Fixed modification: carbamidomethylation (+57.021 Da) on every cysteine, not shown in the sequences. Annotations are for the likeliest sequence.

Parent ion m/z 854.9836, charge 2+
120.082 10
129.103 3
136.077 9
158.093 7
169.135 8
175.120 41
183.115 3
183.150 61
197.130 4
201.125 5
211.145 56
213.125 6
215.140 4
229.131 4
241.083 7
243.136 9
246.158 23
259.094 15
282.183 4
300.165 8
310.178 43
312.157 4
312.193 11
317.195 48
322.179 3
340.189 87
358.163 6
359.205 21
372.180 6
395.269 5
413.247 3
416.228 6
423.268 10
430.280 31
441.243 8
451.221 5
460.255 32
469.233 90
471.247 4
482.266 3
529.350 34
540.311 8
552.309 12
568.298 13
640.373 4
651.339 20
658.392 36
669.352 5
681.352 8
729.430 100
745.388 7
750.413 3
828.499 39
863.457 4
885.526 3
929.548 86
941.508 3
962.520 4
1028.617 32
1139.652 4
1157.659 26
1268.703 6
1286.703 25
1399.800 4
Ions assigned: {"175.120": "y1", "246.158": "y2", "317.195": "y3", "430.280": "y4", "529.350": "y5", "658.392": "y6", "729.430": "y7", "828.499": "y8", "929.548": "y9", "1028.617": "y10", "1157.659": "y11", "1286.703": "y12", "1399.800": "y13", "213.125": "b2", "310.178": "b3", "423.268": "b4", "552.309": "b5", "681.352": "b6", "158.093": "y1-NH3", "229.131": "y2-NH3", "300.165": "y3-NH3", "1139.652": "y11-H2O", "1268.703": "y12-H2O", "863.457": "b8-H2O", "962.520": "b9-H2O", "282.183": "a3", "395.269": "a4", "183.115": "int(VT-H2O)", "183.150": "int(LP-CO)", "201.125": "int(VT)", "211.145": "int(LP)", "215.140": "int(LE-CO)", "241.083": "int(EE-H2O)", "243.136": "int(LE)", "259.094": "int(EE)", "322.179": "int(PLE-H2O)", "340.189": "int(PLE)", "358.163": "int(EEV)", "372.180": "int(LEE)", "469.233": "int(PLEE)", "471.247": "int(LEEV)", "568.298": "int(PLEEV)", "669.352": "int(PLEEVT)"}
Call: [Acetyl]-GLPLEEVTVAEVLAAR, firm
Calculated mass: 1707.9407 Da; Bond coverage: 14 of 15; Observed mass: 1707.953 Da; Order not fixed by the main ion series: G1-L2

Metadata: Species of origin: Homo sapiens. Frag. method: HCD.